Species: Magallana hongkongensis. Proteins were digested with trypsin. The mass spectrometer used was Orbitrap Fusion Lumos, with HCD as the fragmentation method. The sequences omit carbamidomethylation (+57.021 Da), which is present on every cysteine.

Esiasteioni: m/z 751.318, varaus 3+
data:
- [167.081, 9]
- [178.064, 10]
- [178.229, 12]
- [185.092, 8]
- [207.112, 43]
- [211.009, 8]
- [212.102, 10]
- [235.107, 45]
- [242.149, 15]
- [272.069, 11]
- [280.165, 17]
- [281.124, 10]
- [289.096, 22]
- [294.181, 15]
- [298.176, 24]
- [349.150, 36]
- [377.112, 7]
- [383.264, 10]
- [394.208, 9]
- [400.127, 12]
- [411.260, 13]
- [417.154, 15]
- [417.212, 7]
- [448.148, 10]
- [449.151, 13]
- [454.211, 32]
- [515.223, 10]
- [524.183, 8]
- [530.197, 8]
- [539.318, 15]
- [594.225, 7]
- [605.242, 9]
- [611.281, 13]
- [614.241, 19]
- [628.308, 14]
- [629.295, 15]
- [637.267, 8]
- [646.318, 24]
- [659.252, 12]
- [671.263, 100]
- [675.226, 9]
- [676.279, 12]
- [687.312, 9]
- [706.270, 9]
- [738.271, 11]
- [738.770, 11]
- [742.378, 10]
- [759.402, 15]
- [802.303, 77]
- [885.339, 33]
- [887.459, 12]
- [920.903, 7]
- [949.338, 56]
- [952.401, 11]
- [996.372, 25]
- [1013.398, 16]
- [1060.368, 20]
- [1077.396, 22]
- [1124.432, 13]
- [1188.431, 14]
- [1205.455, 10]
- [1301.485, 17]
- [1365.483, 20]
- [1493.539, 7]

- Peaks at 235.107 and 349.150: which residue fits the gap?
  The gap equals 114.043 and corresponds to asparagine (N), which has a residue mass of 114.043.

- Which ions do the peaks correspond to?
  294.181 y2 +FK, 454.211 y3 +C, 614.241 y4 +C, 671.263 y5 +G, 802.303 y6 +M, 949.338 y7 +M[Oxidation], 1077.396 y8 +Q, 1205.455 y9 +Q, 1365.483 y10 +C, 1493.539 y11 +Q, 952.401 y15^2, 235.107 b2 +YA, 349.150 b3 +N, 646.318 b6 +PSL, 759.402 b7 +L, 887.459 b8 +Q, 885.339 y7-CH4SO, 1013.398 y8-CH4SO, 1060.368 y8-NH3, 1188.431 y9-NH3, 1301.485 y10-CH4SO, 515.223 b5-H2O, 628.308 b6-H2O, 629.295 b6-NH3, 742.378 b7-NH3, 207.112 a2, 167.081 int PS-H2O, 185.092 int PS, 212.102 int NP, 242.149 int LQ, 280.165 int PSL-H2O, 289.096 int QC, 298.176 int PSL, 411.260 int PSLL, 417.154 int QCQ, 539.318 int PSLLQ

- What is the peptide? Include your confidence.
  YANPSLLQCQQM[Oxidation]MGCCFK (prob. 98%)